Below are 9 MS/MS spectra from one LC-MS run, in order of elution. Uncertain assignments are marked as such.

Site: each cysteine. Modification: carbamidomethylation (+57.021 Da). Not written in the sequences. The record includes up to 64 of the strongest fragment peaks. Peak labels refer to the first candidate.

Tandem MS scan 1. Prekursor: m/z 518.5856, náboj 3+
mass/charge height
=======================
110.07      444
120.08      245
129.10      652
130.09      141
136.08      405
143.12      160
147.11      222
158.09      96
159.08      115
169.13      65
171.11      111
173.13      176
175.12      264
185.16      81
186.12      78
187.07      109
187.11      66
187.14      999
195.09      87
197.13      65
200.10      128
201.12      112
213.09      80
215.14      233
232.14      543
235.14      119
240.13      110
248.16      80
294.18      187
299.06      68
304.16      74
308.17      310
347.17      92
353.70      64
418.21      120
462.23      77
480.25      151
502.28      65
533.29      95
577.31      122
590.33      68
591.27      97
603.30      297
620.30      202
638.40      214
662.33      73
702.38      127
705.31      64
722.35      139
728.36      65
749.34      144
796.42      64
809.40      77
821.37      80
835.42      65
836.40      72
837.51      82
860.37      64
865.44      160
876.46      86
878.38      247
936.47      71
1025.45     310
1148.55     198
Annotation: a2 187.14, y2 232.14, y9 1025.45, y1 175.12, y8 878.38, immonium F 120.08, b2 215.14, y6 620.30, y7 749.34, y4 418.21, y1-NH3 158.09, y3 347.17, internal GEKF 462.23, b2-H2O 197.13, y8-H2O 860.37
Peptide call: TLGEKFEETTADGR
Estimated confidence: confident, 99%
Share of listed intensity explained: 35%
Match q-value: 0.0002
Organism: Homo sapiens

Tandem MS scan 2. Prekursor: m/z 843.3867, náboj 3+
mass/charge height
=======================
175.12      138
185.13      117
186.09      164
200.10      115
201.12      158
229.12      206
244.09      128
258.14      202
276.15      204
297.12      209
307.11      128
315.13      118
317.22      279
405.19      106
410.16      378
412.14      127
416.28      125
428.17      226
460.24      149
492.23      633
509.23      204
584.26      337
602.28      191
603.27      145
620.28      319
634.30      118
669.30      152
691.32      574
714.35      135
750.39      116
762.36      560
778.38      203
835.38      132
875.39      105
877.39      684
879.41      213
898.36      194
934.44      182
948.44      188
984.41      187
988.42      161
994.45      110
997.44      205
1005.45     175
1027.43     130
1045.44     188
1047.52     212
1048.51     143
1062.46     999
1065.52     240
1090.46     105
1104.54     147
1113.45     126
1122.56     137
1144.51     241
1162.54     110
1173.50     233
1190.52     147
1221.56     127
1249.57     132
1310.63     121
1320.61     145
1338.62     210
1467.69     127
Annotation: y10 1062.46, y8 877.39, y4 492.23, y6 691.32, y7 762.36, y5 620.28, b10 1065.52, y11-NH3 1173.50, b8 879.41, b10-H2O 1047.52, b13 1338.62, b2 229.12, y2 276.15, b7 778.38, y2-H2O 258.14, y5-H2O 602.28, y10-NH3 1045.44, b9-H2O 948.44, y9 1005.45, internal QG 186.09, y9-NH3 988.42, a2 201.12, y11 1190.52, y5-NH3 603.27, b13-H2O 1320.61, b10-NH3 1048.51, b12-H2O 1249.57, internal DQ 244.09, a13 1310.63, b12^2 634.30, internal QDA 315.13, a7 750.39, internal AQ 200.10, b11-H2O 1162.54, y3 405.19, b17-NH3^2 875.39
Peptide call: LDQGNLHTSVS[Formyl]SAQGQDAAQSEEK
Estimated confidence: likely, 75%
Runners-up: LDQGNLHTS[Formyl]VSSAQGQDAAQSEEK - unlikely, 5%; LDQGNLHTSVSS[Formyl]AQGQDAAQSEEK - unlikely, 5%
The site of the modification is ambiguous.
Organism: Homo sapiens

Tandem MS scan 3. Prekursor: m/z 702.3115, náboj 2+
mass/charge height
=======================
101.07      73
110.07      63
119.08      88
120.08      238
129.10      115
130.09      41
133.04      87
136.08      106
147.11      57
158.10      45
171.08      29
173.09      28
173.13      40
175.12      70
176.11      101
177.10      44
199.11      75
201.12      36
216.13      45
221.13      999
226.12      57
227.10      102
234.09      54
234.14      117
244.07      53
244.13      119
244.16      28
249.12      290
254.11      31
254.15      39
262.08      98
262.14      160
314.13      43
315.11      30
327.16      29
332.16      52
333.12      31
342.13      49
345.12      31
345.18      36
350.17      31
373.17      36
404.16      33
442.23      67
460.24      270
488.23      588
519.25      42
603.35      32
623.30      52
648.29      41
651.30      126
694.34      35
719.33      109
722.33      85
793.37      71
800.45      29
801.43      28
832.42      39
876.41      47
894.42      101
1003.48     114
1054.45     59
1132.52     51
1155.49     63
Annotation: a2 221.13, y4 488.23, b2 249.12, immonium F 120.08, y2 262.14, y5 651.30, y2-H2O 244.13, y1-H2O 129.10, immonium Y 136.08, internal PE 227.10, y8 894.42, internal TC 262.08, immonium C(cam) 133.04, y6 722.33, internal PE-CO 199.11, y7 793.37, y10 1155.49, y9 1054.45, y1 147.11, internal TC-CO 234.09, internal TC-H2O 244.07, b3-H2O 332.16, internal PES[Formyl] 342.13, y8-H2O 876.41, y1-NH3 130.09, y3-H2O 373.17, internal CTAA 404.16, internal CTA 333.12, b3 350.17, internal CTA-H2O 315.11, internal TA 173.09
Peptide call: TFTCTAAYPES[Formyl]K
Estimated confidence: probable, 85%
Share of listed intensity explained: 67%
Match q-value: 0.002
Organism: Homo sapiens

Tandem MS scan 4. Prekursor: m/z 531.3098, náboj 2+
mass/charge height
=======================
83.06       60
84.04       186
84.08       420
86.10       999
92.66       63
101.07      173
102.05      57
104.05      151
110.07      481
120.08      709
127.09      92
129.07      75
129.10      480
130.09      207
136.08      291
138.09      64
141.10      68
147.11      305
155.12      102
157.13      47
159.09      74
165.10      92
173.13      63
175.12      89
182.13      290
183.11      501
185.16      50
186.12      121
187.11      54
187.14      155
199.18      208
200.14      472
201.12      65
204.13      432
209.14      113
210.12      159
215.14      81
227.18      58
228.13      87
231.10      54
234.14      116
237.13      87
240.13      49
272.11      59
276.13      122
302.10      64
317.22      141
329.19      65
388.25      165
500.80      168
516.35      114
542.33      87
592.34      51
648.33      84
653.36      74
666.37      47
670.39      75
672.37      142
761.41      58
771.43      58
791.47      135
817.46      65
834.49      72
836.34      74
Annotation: immonium L/I 86.10, immonium F 120.08, y1-H2O 129.10, a2 200.14, y2 204.13, immonium K-NH3 84.08, y1 147.11, y1-NH3 130.09, immonium Q-NH3 84.04, a1 101.07, y4 388.25, b2-H2O 210.12, y3 317.22, internal FQ 276.13, y2-H2O 186.12, b2 228.13, y5-NH3 542.33, y6-NH3 670.39, y7 834.49, y7-NH3 817.46, y2-NH3 187.11
Peptide call: QVFQK[Carbamyl]ALGK
Estimated confidence: probable, 85%
Share of listed intensity explained: 53%
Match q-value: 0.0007
Organism: Homo sapiens

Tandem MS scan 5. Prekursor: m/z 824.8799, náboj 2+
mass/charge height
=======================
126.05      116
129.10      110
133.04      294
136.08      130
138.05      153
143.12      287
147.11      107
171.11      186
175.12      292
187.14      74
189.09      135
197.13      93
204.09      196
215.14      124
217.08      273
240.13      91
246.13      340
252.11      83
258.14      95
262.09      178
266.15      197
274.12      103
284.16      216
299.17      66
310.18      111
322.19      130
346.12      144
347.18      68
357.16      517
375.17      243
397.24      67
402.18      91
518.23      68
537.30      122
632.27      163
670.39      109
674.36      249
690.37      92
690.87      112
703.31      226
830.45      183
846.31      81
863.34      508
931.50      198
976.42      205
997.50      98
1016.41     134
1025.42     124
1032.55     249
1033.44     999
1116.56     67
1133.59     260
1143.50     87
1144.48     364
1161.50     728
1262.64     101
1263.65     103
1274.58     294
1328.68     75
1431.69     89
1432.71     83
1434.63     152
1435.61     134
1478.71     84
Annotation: y9 1033.44, y10 1161.50, b3-H2O 357.16, y7 863.34, y10-NH3 1144.48, internal CI-CO 246.13, immonium C(cam) 133.04, y11 1274.58, y1 175.12, internal GL-CO 143.12, b3 375.17, y6 703.31, y8 976.42, internal GL 171.11, internal TC 262.09, y5 632.27, y12 1434.63, y9-NH3 1016.41, b2 215.14, internal CI 274.12, b2-H2O 197.13, internal CIQ 402.18, y10-H2O 1143.50, y7-NH3 846.31, a2 187.14, y4 518.23, internal IQG 299.17
Peptide call: ITCIQGLCANNNDR
Estimated confidence: confident, 99%
Share of listed intensity explained: 58%
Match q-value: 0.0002
Organism: Homo sapiens

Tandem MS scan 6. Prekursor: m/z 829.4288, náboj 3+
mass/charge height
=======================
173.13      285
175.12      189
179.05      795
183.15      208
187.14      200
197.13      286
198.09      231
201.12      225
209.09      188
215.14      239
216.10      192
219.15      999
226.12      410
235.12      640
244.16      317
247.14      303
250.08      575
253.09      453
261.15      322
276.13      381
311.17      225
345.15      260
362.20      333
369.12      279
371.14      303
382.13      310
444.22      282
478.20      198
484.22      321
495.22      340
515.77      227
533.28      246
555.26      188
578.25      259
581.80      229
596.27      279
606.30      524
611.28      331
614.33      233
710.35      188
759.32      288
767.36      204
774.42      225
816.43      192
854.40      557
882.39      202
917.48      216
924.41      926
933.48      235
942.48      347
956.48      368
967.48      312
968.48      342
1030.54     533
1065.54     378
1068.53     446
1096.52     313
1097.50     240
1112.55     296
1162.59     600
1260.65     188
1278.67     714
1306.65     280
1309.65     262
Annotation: a2 219.15, y11 1278.67, y7 854.40, y9 1068.53, y16^2 956.48, y8 iso1 968.48, y3 362.20, y2 261.15, y8 967.48, b2 247.14, b4-H2O 444.22, b16^2 917.48, y6 767.36, y11-H2O 1260.65
Peptide call: VFQSLPHENK[Formyl]PLTLSNYQTNK
Estimated confidence: possible, 40%
Runners-up: VFQSLPHENKPLT[Formyl]LSNYQTNK - unlikely, 10%; VFQS[Formyl]LPHENKPLTLSNYQTNK - unlikely, 10%
The site of the modification is ambiguous.

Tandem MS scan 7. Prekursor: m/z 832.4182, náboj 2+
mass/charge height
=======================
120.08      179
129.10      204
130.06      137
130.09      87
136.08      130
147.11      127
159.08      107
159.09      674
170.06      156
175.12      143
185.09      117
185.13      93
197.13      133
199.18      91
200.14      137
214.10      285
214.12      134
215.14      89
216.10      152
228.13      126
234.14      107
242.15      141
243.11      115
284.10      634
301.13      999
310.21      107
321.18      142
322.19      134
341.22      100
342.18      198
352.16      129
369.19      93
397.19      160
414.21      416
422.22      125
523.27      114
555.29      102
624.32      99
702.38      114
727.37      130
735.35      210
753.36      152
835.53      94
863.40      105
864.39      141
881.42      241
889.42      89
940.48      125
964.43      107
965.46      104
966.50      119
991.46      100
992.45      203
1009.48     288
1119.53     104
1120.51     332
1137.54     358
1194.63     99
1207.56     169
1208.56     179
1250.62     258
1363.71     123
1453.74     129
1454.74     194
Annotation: b2 301.13, immonium W 159.09, b2-NH3 284.10, b3 414.21, y10 1137.54, y10-NH3 1120.51, y9 1009.48, y11 1250.62, y8 881.42, y7-H2O 735.35, y1-H2O 129.10, y9-NH3 992.45, b3-NH3 397.19, y7 753.36, y3 321.18, internal LQ 242.15, y8-NH3 864.39, internal NL-CO 200.14, y1 147.11, internal NL 228.13, y4 422.22, y12 1363.71, y5 523.27, y2 234.14, y10-H2O 1119.53, internal NLL 341.22, y9-H2O 991.46, y6 624.32, y1-NH3 130.09
Peptide call: WNLLQQQT[Formyl]TTTSSK
Estimated confidence: likely, 80%
Runners-up: WNLLQQQTT[Formyl]TTSSK - unlikely, 10%
The site of the modification is ambiguous.
Organism: Homo sapiens

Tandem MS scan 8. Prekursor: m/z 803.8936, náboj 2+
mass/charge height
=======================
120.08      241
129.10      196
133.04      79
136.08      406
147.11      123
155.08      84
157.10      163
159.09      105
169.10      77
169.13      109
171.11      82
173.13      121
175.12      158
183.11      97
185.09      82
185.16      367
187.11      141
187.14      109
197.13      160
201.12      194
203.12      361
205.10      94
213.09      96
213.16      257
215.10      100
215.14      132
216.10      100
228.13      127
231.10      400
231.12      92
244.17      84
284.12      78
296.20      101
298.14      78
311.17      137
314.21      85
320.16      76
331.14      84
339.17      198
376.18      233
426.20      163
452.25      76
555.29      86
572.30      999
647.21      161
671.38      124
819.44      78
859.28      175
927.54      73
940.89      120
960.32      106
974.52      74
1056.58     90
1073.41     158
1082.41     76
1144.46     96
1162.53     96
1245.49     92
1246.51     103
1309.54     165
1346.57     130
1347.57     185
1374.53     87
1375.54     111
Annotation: y5 572.30, a2 185.16, b2 213.16, immonium F 120.08, y3 376.18, y1-H2O 129.10, internal PVND 426.20, internal PVN 311.17, y6 671.38, y1 147.11, b3-H2O 296.20, y10 1162.53, b3 314.21
Peptide call: IVTMDS[Formyl]NFVPVNDK
Estimated confidence: probable, 85%
Share of listed intensity explained: 32%
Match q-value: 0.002
Organism: Homo sapiens

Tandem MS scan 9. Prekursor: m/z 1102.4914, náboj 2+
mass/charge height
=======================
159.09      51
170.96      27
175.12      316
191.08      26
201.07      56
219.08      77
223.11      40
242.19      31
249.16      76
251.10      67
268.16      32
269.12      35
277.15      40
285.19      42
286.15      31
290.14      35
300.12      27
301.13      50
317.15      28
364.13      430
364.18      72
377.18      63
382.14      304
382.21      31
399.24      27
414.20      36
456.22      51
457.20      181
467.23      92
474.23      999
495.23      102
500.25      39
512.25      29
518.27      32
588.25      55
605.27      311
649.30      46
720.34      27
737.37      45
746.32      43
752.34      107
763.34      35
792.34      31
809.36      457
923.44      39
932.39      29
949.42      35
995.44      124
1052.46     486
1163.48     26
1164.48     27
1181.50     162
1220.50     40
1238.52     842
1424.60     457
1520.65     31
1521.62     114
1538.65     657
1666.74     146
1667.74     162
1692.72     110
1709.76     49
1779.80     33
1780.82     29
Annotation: y4 474.23, y11 1238.52, y13 1538.65, y9 1052.46, y7 809.36, y12 1424.60, b3-H2O 364.13, y1 175.12, y5 605.27, b3 382.14, y4-NH3 457.20, y10 1181.50, y8 995.44, y13-NH3 1521.62, y14-NH3 1692.72, y6 752.34, b4 495.23, a4 467.23, b2 219.08, internal YL-CO 249.16, internal SYL 364.18, internal SY 251.10, y3 377.18, b2-H2O 201.07, y5-NH3 588.25, immonium W 159.09, y4-H2O 456.22, internal NW 301.13, y14 1709.76, b5-NH3 649.30, internal LK[Carbamyl] 285.19, internal YL 277.15, y11-H2O 1220.50, internal SY-CO 223.11, b7-NH3 949.42, b6-NH3 763.34, y2 290.14, y13-H2O 1520.65, internal K[Carbamyl]N 286.15, y7-NH3 792.34, internal PSD 300.12, y10-NH3 1164.48, internal LK[Carbamyl]N 399.24, a2 191.08
Peptide call: MSYLK[Carbamyl]NWGEGWGFMPSDR
Estimated confidence: probable, 90%
Share of listed intensity explained: 89%
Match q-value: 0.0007

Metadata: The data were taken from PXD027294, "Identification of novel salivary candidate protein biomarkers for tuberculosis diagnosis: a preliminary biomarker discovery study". Taxon: Homo sapiens. The peptides come from proteins digested with trypsin. Instrument used: Q Exactive. Fragmentation used: HCD.